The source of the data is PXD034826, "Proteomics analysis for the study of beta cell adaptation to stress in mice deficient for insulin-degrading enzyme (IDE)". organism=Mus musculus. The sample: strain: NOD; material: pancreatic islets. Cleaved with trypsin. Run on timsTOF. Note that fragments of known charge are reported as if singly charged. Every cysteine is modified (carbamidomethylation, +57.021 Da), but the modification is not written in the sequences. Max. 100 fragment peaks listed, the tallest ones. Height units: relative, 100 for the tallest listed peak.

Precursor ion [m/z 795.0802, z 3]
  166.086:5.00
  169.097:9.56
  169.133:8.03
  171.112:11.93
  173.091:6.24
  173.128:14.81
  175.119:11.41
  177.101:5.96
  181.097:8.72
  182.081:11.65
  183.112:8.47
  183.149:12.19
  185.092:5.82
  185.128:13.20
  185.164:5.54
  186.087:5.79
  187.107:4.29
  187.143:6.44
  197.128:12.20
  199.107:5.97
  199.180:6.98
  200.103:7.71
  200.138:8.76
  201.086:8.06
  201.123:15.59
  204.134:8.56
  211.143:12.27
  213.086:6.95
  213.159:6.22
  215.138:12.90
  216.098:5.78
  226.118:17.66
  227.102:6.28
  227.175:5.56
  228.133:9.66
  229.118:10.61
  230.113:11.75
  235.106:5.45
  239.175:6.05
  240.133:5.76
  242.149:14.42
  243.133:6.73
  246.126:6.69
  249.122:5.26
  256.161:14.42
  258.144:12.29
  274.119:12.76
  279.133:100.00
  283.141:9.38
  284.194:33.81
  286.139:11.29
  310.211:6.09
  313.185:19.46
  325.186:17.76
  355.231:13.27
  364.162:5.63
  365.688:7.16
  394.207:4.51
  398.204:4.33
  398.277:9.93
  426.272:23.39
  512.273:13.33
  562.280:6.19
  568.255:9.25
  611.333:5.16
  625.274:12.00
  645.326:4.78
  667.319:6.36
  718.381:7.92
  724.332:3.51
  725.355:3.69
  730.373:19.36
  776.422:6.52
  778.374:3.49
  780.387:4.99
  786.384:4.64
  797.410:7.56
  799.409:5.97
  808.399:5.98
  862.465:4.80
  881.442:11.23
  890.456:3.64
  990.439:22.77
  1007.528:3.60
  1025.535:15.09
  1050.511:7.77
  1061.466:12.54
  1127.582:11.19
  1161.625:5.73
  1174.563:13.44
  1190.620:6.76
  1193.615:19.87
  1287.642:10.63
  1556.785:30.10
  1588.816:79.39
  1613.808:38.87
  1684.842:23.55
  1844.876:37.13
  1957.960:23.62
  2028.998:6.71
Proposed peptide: unidentified
Precursor neutral mass: 2382.219 Da